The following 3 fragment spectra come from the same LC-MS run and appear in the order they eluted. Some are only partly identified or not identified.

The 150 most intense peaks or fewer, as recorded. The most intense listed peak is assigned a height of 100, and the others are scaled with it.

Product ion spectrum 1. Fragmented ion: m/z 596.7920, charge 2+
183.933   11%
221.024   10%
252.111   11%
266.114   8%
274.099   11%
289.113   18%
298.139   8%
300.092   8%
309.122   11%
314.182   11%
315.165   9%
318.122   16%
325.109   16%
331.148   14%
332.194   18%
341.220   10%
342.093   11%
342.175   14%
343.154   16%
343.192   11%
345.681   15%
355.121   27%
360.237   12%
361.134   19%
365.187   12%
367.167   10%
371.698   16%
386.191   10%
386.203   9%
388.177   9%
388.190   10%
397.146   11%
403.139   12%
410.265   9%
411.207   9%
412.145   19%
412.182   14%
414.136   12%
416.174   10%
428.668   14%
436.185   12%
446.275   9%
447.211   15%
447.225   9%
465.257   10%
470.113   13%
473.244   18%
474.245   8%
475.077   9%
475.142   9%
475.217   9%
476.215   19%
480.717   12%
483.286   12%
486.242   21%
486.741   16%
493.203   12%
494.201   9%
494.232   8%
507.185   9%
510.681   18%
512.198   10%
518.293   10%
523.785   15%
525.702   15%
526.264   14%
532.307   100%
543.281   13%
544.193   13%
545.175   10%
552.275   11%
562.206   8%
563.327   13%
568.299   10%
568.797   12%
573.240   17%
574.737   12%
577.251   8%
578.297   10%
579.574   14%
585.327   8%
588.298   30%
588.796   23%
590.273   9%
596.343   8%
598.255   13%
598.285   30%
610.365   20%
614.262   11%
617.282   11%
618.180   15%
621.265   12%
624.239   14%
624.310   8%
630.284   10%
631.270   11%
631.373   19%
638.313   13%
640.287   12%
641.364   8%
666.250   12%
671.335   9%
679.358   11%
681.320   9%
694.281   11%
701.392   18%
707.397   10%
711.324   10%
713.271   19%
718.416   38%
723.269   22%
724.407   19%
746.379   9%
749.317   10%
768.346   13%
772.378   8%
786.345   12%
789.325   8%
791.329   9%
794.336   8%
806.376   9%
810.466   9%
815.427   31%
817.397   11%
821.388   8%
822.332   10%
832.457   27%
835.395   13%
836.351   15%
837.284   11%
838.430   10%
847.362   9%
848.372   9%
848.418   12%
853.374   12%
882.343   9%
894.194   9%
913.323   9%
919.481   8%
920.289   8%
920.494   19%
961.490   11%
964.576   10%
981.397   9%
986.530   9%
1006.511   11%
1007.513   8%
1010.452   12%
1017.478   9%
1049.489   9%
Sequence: DASSNSVSLQGK
Probability correct: 99%
Other possibilities: none
PTMs: none | Protein: Ig-like domain-containing protein (A0A8C7PZE5)
Fragment annotation: y5 532.307, y7 718.416, y8-NH3 815.427, y8 832.457, b4 361.134, y6 631.373, int. SSN 289.113, y3 332.194, y7-NH3 701.392, b6-H2O 544.193, y10 1006.511, y3-H2O 314.182, b3 274.099, b6-NH3 545.175, int. SLQG 386.203, y3-NH3 315.165, b6 562.206, y9 919.481, y10 M+1 1007.513

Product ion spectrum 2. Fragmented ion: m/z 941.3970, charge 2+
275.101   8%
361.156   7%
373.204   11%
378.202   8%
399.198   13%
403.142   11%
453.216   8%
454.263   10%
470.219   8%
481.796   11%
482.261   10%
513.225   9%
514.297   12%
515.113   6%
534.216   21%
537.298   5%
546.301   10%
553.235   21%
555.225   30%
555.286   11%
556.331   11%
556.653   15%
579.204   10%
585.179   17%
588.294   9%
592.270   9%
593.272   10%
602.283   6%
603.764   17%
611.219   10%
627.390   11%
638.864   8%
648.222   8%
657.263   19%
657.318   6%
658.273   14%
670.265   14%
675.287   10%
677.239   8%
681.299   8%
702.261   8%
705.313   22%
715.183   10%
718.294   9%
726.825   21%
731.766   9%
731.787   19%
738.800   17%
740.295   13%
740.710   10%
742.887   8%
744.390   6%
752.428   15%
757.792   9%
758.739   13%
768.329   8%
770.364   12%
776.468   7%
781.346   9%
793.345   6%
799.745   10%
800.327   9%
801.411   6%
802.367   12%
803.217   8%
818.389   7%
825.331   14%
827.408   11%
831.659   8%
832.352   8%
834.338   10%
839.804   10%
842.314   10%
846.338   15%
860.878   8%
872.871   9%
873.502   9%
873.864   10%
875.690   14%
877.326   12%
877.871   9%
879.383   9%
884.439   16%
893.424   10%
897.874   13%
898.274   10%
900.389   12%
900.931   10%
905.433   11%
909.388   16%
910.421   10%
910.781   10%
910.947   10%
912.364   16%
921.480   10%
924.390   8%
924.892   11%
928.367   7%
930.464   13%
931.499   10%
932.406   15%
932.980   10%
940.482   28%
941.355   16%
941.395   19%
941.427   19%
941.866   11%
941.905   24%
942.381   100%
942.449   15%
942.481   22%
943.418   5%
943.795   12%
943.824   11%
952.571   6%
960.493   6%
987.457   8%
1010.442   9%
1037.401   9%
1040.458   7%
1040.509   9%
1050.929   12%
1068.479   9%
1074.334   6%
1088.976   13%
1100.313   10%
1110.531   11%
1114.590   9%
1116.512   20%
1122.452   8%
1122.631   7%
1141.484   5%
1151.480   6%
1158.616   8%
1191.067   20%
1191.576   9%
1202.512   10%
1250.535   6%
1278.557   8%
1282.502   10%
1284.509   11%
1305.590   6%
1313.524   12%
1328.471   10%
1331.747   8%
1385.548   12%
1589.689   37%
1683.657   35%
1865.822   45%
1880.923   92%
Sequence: EYLM[+15.9949]EC[+57.0215]VNGIGM[+15.9949]DYR
Probability correct: 90%
Other possibilities: none
PTMs: oxidation on M4, carbamidomethylation on C6 and oxidation on M12
Fragment annotation: y13 1589.689, p 2+ M+1 941.905, b4 553.235, p 2+ 941.395, y5 657.263, y12 2+ 738.800, p-H2O 2+ 932.406, y6 770.364, y5-CH4SO 593.272, b6 842.314, y9 1040.509, b8-H2O 1037.401, b2-H2O 275.101, y3 453.216, a3 378.202, y8-NH3 924.390

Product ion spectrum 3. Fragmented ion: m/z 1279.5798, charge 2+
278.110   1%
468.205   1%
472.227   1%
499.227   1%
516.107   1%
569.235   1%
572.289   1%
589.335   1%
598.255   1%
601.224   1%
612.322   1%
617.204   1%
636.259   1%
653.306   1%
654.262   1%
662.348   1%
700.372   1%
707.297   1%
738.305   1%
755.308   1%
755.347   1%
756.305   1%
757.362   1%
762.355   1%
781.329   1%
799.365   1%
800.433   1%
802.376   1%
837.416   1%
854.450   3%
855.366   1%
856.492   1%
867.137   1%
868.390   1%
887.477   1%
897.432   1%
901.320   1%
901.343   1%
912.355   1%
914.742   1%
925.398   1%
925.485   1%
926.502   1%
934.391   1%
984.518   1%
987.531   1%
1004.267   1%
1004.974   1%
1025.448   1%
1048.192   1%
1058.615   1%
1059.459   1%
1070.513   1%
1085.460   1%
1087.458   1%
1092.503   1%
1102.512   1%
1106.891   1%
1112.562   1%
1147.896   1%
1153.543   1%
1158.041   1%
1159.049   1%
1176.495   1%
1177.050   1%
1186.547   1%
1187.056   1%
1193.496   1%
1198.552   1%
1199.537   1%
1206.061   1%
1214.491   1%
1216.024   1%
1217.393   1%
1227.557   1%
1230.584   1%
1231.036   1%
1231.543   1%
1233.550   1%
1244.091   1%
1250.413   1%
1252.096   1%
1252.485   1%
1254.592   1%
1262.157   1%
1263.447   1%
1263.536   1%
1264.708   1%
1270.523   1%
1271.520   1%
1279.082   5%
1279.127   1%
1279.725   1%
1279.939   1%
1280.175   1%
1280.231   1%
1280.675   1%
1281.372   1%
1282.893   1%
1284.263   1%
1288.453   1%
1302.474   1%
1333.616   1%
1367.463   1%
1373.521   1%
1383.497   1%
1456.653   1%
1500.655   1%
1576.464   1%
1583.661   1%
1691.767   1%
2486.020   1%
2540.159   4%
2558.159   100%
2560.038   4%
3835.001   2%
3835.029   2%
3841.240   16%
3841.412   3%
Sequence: GEGPPSETLSFETDEGAPGPPMSLR
Probability correct: 60%
Other possibilities: none of these - 40%
Fragment annotation: p 2558.159, y8 854.450, y22 2+ 1158.041, y23 2+ M+1 1187.056, y23 2+ 1186.547, y9 925.485, b8 755.308, b7-H2O 636.259, b7 654.262, y14 1456.653, y8-NH3 837.416, b8 M+1 756.305, b11 1102.512, b9 868.390, y6 700.372, y15 2+ 802.376

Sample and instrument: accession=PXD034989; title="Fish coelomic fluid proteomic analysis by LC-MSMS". The proteins had been digested by trypsin. Instrument: timsTOF Pro.